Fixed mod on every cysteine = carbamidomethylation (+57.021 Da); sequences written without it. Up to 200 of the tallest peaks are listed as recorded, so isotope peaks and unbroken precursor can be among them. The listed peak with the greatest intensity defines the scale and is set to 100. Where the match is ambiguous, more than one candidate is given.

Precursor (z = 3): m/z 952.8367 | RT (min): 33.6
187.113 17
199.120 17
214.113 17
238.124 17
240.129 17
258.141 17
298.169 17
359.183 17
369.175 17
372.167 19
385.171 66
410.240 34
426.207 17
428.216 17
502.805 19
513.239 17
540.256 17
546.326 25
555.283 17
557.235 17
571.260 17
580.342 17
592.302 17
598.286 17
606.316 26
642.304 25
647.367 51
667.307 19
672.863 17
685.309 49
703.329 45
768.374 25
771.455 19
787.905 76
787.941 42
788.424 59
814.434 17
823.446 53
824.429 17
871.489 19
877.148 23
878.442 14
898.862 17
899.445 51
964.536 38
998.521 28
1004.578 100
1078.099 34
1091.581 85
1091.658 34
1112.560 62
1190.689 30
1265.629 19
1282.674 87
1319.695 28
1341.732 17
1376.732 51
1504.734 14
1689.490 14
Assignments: 647.37 (y7); 1004.58 (y10 +PLF); 1190.69 (y12 +VS); 1319.70 (y13 +E); 1376.73 (y14 +G); 787.94 (y16++ +PT); 823.45 (y17++ +A); 258.14 (b3 +ASV); 703.33 (b8); 899.45 (b10 +PV); 998.52 (b11 +V); 1112.56 (b12 +N); 1282.67 (b14 +VA); 814.43 (y17-H2O++); 369.18 (b4-H2O); 685.31 (b8-H2O); 1265.63 (b14-NH3); 385.17 (int. PTGE); 410.24 (int. PVVN); 580.34 (int. PVVNVA)
Best candidate: ASVETSGAPVVNVAPTGEVSPLFAASLASK (prob. 0.90)
Modified residues: none | Formula: C126H206N32O43 | Calculated mass: 2855.4917 Da | Observed mass: 2855.488 Da | Order taken from the database: A1-V3, E4-A8, P9-V10, P15-T16, V19-S20, P21-F23, A24-K30

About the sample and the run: Derived from Opisthorchis viverrini. The digest was prepared with trypsin. Tandem mass spectra were obtained on TripleTOF 6600.